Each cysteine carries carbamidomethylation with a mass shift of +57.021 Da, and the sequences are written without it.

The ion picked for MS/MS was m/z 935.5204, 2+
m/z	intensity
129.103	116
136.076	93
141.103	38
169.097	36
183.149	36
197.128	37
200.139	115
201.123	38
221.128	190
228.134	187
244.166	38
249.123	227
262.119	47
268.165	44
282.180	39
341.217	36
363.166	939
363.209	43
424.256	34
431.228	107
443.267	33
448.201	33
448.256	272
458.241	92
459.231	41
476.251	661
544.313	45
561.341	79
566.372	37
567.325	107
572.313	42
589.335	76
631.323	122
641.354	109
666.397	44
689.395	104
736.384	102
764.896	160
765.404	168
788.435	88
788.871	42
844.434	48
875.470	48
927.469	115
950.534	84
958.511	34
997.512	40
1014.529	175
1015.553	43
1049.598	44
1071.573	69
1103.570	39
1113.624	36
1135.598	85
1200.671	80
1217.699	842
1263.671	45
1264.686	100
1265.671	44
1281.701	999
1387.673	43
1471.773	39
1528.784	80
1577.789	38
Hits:
1) TFNLIPAVGLNVHSM(ox)LK | 99%
Monoisotopic mass: 1869.0182 Da; Error: +4.3 ppm; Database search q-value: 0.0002; Organism: Homo sapiens; Neutral mass: 1869.026 Da; Residues whose order the peaks leave open: T1-F2, P6-L10, N11-V12, H13-K17
Peak labels: y5 631.323, y7 844.434, y12 1281.701, y12^2 641.354, b2 249.123, b3 363.166, b4 476.251, b5 589.335, y1-H2O 129.103, y5-CH4SO 567.325, y6-CH4SO 666.397, y9-NH3 997.512, y12-CH4SO 1217.699, b4-H2O 458.241, b5-NH3 572.313, a2 221.128, a4 448.256, a5 561.341, int PA-CO 141.103, int PA 169.097, int NL-CO 200.139, int NL 228.134, int FN 262.119, int PAV 268.165, int IPA 282.180, int NLI 341.217

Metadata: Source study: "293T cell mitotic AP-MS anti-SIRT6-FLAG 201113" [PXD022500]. The sample derives from Homo sapiens. Conditions of this sample: strain: HEK293T; material: cells; treatment: paclitaxel (mitotic arrest); time: mitosis; medium: DMEM with 10% fetal bovine serum; extract: anti-FLAG immunoprecipitation, in-gel digest. Digestion protease: trypsin. Spectra from Q Exactive HF, fragmentation method HCD.